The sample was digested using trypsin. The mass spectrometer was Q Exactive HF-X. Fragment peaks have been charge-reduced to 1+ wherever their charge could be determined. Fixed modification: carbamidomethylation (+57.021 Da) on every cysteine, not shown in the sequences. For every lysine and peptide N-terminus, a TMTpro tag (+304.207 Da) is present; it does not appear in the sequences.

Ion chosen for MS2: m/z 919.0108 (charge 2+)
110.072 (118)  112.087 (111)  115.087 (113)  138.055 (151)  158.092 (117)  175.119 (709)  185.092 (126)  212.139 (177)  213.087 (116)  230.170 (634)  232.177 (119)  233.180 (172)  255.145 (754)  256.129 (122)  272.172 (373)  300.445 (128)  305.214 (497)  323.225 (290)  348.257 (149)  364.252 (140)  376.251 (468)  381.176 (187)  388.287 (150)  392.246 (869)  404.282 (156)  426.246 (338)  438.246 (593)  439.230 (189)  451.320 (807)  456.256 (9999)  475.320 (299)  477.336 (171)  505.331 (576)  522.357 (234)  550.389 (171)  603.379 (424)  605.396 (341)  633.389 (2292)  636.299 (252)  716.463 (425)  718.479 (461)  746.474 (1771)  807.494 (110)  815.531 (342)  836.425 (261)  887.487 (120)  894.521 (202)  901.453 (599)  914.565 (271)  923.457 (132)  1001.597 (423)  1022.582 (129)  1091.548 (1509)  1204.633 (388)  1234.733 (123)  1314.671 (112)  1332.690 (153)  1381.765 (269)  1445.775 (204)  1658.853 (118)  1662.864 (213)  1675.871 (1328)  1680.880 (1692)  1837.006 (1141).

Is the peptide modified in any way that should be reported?
No, there is none to report.

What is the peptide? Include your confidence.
{"SLQLPASPAPDPSPR": "99%"}

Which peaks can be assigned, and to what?
175.119 y1; 272.172 y2; 456.256 y4; 836.425 y8; 923.457 y9; 1091.548 y11; 1204.633 y12; 1332.690 y13; 1445.775 y14; 392.246 b1; 505.331 b2; 633.389 b3; 746.474 b4; 914.565 b6; 1001.597 b7; 1381.765 b11; 158.092 y1-NH3; 255.145 y2-NH3; 438.246 y4-H2O; 439.230 y4-NH3; 1314.671 y13-H2O; 364.252 a1; 477.336 a2; 605.396 a3; 718.479 a4; 1837.006 prec; 185.092 int SP; 213.087 int PD; 256.129 int PAS; 381.176 int PAPD; 112.087 immonium R-NH3; 305.214 intact tag

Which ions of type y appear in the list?
y1, y2, y4, y8, y9, y11, y12, y13 and y14.

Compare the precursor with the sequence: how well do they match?
The expected m/z is 919.0106, making the error +0.2 ppm.

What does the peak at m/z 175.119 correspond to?
You are looking at y1 at m/z 175.119, which corresponds to the last residue (R), charge 1+.

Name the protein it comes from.
Pleckstrin homology domain-containing family A member 6 (PLEKHA6, Q9Y2H5), residues 842 to 856.